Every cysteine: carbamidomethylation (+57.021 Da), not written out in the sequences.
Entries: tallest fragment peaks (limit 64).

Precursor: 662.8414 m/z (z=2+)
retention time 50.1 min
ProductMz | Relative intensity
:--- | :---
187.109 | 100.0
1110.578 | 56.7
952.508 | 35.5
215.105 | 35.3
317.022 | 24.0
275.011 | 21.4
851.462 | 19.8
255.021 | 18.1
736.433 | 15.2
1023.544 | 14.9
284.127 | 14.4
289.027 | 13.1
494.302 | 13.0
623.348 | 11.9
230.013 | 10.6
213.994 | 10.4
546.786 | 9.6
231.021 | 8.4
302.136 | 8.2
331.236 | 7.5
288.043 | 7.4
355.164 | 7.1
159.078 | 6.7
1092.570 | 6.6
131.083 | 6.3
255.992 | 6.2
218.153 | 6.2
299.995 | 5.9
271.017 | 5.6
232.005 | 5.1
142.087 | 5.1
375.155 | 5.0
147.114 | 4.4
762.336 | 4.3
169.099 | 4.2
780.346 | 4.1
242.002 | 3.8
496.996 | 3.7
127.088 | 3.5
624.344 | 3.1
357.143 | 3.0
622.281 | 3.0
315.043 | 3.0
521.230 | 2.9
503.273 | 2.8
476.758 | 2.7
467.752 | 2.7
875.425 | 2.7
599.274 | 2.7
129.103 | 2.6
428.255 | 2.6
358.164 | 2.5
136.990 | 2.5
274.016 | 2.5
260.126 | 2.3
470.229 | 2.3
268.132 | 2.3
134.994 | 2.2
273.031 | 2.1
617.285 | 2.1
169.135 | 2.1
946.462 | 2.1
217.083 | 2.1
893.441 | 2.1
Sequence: N[+0.9840]VSATDIEYLAK
Probability correct: 99%
Lower-ranked matches: none
Elemental formula: C58H93N13O22 | Monoisotopic mass: 1323.6558 Da | Precursor mass error: +9.4 ppm | Bonds covered: 10 of 11 | Protein: Hyaluronidase-4 (HYAL4, Q2M3T9) | Location: 177-188 | Organism: Homo sapiens | Precursor neutral mass: 1323.668 Da | Residues the ladder does not order: N1-V2
Matched peaks: y1-H2O at 129.103 | int(SA-CO) at 131.083 | y1 at 147.114 | int(SA) at 159.078 | a2 at 187.109 | b2 at 215.105 | int(TD) at 217.083 | y2 at 218.153 | int(SAT) at 260.126 | b3-H2O at 284.127 | b3 at 302.136 | y3 at 331.236 | b4-H2O at 355.164 | int(DIE) at 358.164 | int(SATD) at 375.155 | y8-H2O^2 at 467.752 | y8^2 at 476.758 | y4 at 494.302 | y9-H2O^2 at 503.273 | int(DIEY) at 521.230 | y10-H2O^2 at 546.786 | y5 at 623.348 | y6 at 736.433 | y7 at 851.462 | y8 at 952.508 | y9 at 1023.544 | y10-H2O at 1092.570 | y10 at 1110.578

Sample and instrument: Sample source (organism): Homo sapiens. Digested with trypsin. Fragmented using HCD.